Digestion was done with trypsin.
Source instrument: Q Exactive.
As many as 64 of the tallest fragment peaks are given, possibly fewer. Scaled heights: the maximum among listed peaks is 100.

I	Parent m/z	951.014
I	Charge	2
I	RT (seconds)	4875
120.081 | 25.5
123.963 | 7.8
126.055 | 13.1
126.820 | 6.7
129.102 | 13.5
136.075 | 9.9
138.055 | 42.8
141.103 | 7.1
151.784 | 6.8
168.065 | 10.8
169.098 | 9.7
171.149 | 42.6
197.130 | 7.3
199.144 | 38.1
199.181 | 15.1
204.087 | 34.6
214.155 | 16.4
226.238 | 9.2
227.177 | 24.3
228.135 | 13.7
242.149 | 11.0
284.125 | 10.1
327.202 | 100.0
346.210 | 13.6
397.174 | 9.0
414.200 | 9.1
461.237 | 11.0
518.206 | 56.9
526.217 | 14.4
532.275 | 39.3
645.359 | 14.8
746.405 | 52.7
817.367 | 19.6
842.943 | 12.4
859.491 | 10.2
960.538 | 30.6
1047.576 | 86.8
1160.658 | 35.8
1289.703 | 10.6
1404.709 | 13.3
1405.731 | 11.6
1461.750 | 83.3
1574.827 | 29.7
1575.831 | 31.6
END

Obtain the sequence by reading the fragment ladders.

The precursor appears at m/z 951.014 with charge 2+; its neutral mass is 1900.013 Da.

With water plus a proton (19.018) as the starting point, the y ladder from the C-terminus reads:
y? 346.210: +327.192 = a gap that this step does not resolve
y? 461.237: +115.027 = D
y? 532.275: +71.038 = A
y? 645.359: +113.084 = L/I
y? 746.405: +101.046 = T
y? 859.491: +113.086 = L/I
y? 960.538: +101.047 = T
y? 1047.576: +87.038 = S
y? 1160.658: +113.082 = L/I
y? 1289.703: +129.045 = E
y? 1461.750: +172.047 = a gap that fits D + G (order open)
y? 1574.827: +113.077 = L/I
Remainder from the last y ion to MH+: 326.19 = a gap that this step does not resolve

b ions, from the N-terminus, starting at a proton (1.007):
b2 199.144: +198.137 = a gap consistent with V + V
b3 327.202: +128.058 = Q

Together the steps give [gap 198.137]QL[gap 172.047]ELSTLTLAD[gap 327.192], with each open stretch written as its mass. Each L may be isoleucine.

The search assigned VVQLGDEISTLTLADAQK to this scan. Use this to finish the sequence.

Gap 198.137 -> VV (198.137)
Gap 172.047 -> GD (172.048)
Gap 327.192 -> AQK (327.191)
Peptide mass: 1900.015 Da (calculated).

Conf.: very high, 99%
Fragment matches: [(346.210, "y3"), (461.237, "y4"), (532.275, "y5"), (645.359, "y6"), (746.405, "y7"), (859.491, "y8"), (960.538, "y9"), (1047.576, "y10"), (1160.658, "y11"), (1289.703, "y12"), (1404.709, "y13"), (1461.750, "y14"), (1574.827, "y15"), (199.144, "b2"), (327.202, "b3"), (129.102, "y1-H2O"), (842.943, "y16-H2O^2"), (171.149, "a2"), (214.155, "int(QL-CO)"), (228.135, "int(VQ)"), (242.149, "int(QL)"), (414.200, "int(QLGD)"), (1575.831, "y15 M+1")]